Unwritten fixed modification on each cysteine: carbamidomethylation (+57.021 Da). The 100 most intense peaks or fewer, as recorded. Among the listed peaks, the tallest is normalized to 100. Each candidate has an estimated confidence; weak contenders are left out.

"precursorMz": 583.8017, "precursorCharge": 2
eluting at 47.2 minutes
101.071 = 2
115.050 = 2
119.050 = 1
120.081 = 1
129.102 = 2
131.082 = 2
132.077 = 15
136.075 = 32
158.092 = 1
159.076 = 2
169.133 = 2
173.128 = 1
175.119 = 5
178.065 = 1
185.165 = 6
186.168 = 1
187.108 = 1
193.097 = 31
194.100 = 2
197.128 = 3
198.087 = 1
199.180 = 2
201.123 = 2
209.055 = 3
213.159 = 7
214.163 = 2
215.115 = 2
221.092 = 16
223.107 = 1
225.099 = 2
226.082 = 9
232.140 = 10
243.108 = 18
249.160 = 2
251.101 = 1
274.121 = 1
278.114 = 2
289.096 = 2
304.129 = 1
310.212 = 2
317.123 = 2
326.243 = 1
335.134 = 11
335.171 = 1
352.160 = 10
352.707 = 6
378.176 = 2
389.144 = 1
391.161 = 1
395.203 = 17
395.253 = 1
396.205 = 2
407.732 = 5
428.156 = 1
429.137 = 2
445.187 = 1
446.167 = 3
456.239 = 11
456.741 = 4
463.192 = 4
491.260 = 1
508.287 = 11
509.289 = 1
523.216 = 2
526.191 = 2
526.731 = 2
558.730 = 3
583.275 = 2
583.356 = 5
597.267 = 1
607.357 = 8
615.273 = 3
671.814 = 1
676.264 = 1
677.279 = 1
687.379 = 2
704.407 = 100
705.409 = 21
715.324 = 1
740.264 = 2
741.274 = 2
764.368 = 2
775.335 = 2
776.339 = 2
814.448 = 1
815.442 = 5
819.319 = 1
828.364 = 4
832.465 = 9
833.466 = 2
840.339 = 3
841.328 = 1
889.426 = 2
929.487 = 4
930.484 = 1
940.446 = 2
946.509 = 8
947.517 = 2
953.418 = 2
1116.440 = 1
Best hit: GYNQPVIYGR
Match confidence: 0.99
Other candidates: -
Elemental formula: C53H79N15O15
Precursor mass error: +0.7 ppm
Share of listed intensity explained: 71%
Cleavages seen: 8 of 9
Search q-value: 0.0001
Measured neutral mass: 1165.589 Da
Explained peaks:
175.119 → y(1)
232.140 → y(2)
395.203 → y(3)
508.287 → y(4)
607.357 → y(5)
704.407 → y(6)
352.707 → y(6)++
832.465 → y(7)
946.509 → y(8)
221.092 → b(2)
335.134 → b(3)
463.192 → b(4)
158.092 → y(1)-NH3
215.115 → y(2)-NH3
378.176 → y(3)-NH3
491.260 → y(4)-NH3
687.379 → y(6)-NH3
815.442 → y(7)-NH3
929.487 → y(8)-NH3
317.123 → b(3)-H2O
445.187 → b(4)-H2O
446.167 → b(4)-NH3
193.097 → a(2)
169.133 → int(PV-CO)
185.165 → int(VI-CO)
197.128 → int(PV)
213.159 → int(VI)
243.108 → int(NQ)
278.114 → int(YN)
310.212 → int(PVI)
101.071 → imm. Q
136.075 → imm. Y
186.168 → int(VI-CO) isotope
194.100 → a(2) isotope
214.163 → int(VI) isotope
396.205 → y(3) isotope
509.289 → y(4) isotope
705.409 → y(6) isotope
833.466 → y(7) isotope
930.484 → y(8)-NH3 isotope
947.517 → y(8) isotope

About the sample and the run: The sample under study is from Marchantia polymorpha. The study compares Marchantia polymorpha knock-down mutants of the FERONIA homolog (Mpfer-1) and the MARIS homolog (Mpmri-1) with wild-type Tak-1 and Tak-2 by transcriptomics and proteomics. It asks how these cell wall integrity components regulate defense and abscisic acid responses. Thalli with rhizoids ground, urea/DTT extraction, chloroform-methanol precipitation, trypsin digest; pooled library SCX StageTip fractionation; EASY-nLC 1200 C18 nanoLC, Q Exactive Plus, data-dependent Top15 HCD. Enzyme: trypsin. Fragmentation by HCD; spectra measured on Q Exactive Plus.